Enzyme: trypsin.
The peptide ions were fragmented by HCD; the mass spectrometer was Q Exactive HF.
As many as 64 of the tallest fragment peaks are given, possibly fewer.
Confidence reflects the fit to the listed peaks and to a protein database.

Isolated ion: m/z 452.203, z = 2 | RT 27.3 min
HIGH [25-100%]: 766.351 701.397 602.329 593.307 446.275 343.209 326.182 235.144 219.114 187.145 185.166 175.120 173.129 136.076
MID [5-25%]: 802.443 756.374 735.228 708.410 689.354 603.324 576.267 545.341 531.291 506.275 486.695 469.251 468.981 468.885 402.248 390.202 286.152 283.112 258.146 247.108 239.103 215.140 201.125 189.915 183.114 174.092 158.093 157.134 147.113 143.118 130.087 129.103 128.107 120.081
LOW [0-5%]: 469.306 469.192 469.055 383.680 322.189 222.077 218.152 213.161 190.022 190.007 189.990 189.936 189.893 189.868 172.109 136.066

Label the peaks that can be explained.
136.076 = Y immonium, 158.093 = y1-NH3, 175.120 = y1, 247.108 = b2-CH4SO, 283.112 = a2, 326.182 = y3-NH3, 343.209 = y3, 506.275 = y4, 593.307 = y5, 756.374 = y6

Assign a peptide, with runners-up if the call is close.
M(ox)YSYPAR
How sure: 0.90

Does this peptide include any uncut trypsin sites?
None were missed.